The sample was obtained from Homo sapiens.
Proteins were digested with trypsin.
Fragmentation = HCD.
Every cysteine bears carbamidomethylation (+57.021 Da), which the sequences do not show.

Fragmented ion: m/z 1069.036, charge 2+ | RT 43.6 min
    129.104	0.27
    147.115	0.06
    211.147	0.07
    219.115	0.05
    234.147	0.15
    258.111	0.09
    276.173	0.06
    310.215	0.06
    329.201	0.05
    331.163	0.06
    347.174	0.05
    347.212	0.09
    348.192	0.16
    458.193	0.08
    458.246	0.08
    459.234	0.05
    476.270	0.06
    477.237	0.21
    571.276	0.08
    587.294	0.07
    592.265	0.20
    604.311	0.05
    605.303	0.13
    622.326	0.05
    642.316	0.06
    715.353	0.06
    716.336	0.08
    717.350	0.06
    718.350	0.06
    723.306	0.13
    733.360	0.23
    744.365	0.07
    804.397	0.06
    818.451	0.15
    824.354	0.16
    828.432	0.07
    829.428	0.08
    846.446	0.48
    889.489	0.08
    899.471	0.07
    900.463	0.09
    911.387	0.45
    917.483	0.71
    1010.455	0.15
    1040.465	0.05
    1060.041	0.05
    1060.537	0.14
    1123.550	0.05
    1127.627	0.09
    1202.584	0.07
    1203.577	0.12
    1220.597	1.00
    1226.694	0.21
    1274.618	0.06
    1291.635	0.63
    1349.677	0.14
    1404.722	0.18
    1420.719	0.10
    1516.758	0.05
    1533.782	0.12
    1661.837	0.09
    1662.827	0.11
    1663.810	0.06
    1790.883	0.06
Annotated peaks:
  147.115 y1
  234.147 y2
  348.192 y3
  477.237 y4
  592.265 y5
  723.306 y6
  824.354 y7
  911.387 y8
  1010.455 y9
  1123.550 y10
  1220.597 y11
  1291.635 y12
  1404.722 y13
  1790.883 y16
  276.173 b2
  347.212 b3
  604.311 b5
  733.360 b6
  846.446 b7
  917.483 b8
  1127.627 b10
  1226.694 b11
  129.104 y1-H2O
  331.163 y3-NH3
  1202.584 y11-H2O
  1203.577 y11-NH3
  1274.618 y12-NH3
  329.201 b3-H2O
  458.246 b4-NH3
  587.294 b5-NH3
  715.353 b6-H2O
  716.336 b6-NH3
  828.432 b7-H2O
  899.471 b8-H2O
  900.463 b8-NH3
  818.451 a7
  889.489 a8
  1060.041 precursor-H2O²⁺
  211.147 int(PL)
  219.115 int(FA)
  258.111 int(QE)
  310.215 int(PLV)
  347.174 int(FAQ)
  458.193 int(AQEQ[Deamidated])
Possible identities:
  KFAQEQ[Deamidated]IAPLVSTMDENSK, toss-up
  KFAQ[Deamidated]EQIAPLVSTMDENSK, toss-up
The peaks do not settle the modification site.
Protein: Short/branched chain specific acyl-CoA dehydrogenase, mitochondrial (ACADSB, P45954); Position in protein: 70-88; Protein's organism: Homo sapiens; Neutral mass: 2136.057 Da